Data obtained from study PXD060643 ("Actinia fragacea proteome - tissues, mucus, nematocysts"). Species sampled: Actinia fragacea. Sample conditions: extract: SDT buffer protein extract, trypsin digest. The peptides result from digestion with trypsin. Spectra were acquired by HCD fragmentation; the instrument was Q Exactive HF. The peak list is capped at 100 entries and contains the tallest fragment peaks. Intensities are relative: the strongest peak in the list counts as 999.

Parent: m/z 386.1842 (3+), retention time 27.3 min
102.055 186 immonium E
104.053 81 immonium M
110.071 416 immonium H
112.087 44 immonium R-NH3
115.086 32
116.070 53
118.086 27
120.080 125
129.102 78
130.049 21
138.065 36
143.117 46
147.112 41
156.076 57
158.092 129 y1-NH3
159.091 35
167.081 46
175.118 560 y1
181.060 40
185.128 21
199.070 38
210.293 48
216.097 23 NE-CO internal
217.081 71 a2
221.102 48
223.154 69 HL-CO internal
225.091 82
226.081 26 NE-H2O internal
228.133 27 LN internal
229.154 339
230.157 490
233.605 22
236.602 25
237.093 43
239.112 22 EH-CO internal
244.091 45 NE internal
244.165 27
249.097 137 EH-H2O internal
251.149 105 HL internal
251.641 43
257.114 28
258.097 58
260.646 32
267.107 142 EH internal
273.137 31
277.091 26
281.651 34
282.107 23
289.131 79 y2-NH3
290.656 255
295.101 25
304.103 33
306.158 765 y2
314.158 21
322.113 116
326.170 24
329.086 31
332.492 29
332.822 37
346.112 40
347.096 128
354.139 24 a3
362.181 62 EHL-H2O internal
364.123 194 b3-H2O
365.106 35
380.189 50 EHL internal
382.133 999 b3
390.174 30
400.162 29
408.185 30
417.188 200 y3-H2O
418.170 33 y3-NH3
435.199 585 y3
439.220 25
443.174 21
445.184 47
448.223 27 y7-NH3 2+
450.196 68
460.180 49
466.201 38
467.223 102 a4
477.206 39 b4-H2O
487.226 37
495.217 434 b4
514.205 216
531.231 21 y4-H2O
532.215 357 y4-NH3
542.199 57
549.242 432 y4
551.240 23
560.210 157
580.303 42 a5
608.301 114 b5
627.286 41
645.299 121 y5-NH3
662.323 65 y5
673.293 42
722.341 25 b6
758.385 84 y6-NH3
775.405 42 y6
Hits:
1) DEHLLNEMR, almost certain, 99%
Modified residues: none; Calculated mass: 1155.5343 Da; Precursor error: -3.0 ppm; Matched intensity: 65%; Cleavages seen: 6 of 8; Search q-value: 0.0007; Protein match: Rootletin-like isoform X1 (LOC116290534, A0A6P8HCS5); Location: 1359-1367